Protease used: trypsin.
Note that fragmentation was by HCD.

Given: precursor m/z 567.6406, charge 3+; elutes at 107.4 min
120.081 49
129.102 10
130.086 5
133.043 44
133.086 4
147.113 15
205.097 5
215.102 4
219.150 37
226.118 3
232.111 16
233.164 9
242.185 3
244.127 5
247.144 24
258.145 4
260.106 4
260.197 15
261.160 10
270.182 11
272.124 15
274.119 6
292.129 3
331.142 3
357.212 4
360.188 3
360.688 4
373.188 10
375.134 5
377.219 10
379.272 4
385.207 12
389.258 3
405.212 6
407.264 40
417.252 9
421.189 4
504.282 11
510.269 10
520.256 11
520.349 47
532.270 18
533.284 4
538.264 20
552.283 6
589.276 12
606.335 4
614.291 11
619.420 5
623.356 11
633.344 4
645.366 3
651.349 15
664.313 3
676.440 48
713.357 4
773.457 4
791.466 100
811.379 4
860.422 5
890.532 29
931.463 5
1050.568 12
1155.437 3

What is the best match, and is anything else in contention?
VFFSGLC(cam)VDGVIFLK - confident

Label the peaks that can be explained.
{"imm. F": 120.081, "y1-H2O": 129.102, "y1-NH3": 130.086, "imm. C(cam)": 133.043, "y1": 147.113, "int(VD)": 215.102, "a2": 219.150, "int(C(cam)V-CO)": 232.111, "int(IF-CO)": 233.164, "y2-H2O": 242.185, "b2": 247.144, "int(SGL)": 258.145, "int(C(cam)V)": 260.106, "y2": 260.197, "int(IF)": 261.160, "int(GVI)": 270.182, "int(VDG)": 272.124, "int(FSG-H2O)": 274.119, "int(FSG)": 292.129, "int(GLC(cam))": 331.142, "int(LC(cam)V)": 373.188, "int(C(cam)VD)": 375.134, "int(DGVI)": 385.207, "y3-H2O": 389.258, "int(FSGL)": 405.212, "y3": 407.264, "int(GVIF)": 417.252, "a5": 510.269, "b5-H2O": 520.256, "y4": 520.349, "b5": 538.264, "y5": 619.420, "a6": 623.356, "b6-H2O": 633.344, "b6": 651.349, "y6": 676.440, "y7-H2O": 773.457, "y7": 791.466, "b7": 811.379, "y8": 890.532, "y9": 1050.568}

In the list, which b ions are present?
b2, b5, b6 and b7.